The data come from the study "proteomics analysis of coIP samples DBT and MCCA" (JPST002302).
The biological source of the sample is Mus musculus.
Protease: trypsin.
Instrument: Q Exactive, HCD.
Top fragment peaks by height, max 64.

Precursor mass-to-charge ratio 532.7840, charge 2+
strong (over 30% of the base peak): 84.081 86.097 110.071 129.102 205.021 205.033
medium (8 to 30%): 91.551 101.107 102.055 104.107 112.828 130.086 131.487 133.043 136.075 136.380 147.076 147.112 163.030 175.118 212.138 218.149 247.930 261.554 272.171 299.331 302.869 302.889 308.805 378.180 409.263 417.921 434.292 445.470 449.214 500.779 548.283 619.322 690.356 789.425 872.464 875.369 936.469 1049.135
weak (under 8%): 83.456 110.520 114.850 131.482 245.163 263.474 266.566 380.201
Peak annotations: 147.112 y1, 218.149 y2, 378.180 y3, 449.214 y4, 548.283 y5, 619.322 y6, 690.356 y7, 789.425 y8, 936.469 y9, 129.102 y1-H2O, 130.086 y1-NH3, 872.464 y9-CH4SO, 212.138 b2-CH4SO, 101.107 a1, 500.779 prec-CH4SO++, 84.081 Imm-K-NH3, 133.043 Imm-C(cam)
ID: KM(ox)VAAVAC(cam)AK
Probability: 0.99
Chemical formula: C44H81N13O13S2
Calculated mass: 1063.5518 Da
Explained intensity: 42%
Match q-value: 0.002
Species: Mus musculus
Termini: one end was not made by the enzyme
Residues whose order the peaks leave open: none